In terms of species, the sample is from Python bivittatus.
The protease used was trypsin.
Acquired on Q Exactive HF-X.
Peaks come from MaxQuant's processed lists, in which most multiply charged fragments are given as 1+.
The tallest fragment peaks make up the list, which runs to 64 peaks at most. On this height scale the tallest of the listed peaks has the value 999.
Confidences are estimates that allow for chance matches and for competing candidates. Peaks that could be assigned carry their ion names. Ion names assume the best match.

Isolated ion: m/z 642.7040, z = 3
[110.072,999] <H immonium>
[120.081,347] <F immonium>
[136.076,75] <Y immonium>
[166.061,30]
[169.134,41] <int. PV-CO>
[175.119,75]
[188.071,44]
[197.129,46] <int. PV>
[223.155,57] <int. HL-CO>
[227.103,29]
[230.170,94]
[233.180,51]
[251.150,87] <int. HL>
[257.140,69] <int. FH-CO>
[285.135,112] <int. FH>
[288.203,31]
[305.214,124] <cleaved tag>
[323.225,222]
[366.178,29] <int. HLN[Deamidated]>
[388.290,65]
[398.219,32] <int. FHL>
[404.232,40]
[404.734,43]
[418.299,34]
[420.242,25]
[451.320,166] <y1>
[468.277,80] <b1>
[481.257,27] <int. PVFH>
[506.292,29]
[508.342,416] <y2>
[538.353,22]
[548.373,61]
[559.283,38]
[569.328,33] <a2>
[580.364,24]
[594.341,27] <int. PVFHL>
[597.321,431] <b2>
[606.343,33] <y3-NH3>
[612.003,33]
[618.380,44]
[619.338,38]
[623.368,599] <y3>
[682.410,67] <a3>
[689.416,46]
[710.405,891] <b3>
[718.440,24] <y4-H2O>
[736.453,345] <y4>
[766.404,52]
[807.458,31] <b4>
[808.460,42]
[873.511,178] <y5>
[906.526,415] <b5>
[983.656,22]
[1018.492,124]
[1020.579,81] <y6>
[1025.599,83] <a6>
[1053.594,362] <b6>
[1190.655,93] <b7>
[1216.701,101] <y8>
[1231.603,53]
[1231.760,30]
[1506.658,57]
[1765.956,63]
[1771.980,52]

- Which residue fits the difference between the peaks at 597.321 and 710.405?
  The spacing comes out at 113.084. That corresponds to leucine or isoleucine (L/I), residue mass 113.084.

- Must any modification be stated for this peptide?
  Yes (a TMTpro tag on the N-terminus, deamidation on N9 and a TMTpro tag on K11).

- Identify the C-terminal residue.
  Lysine, written K.

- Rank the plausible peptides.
  [TMTpro]-YEIPVFHLN[Deamidated]GK[TMTpro] (firm, 99%)

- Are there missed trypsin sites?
  None were missed.

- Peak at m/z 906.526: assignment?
  At m/z 906.526 the ion is b5, which denotes the first 5 residues (YEIPV), charge 1+.

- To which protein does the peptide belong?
  Glutaredoxin-like protein (CUNH5orf63, A0A9F2R5W8), residues 78 to 88.

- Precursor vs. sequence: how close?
  Using the theoretical m/z of 642.7042, one obtains an error of -0.3 ppm.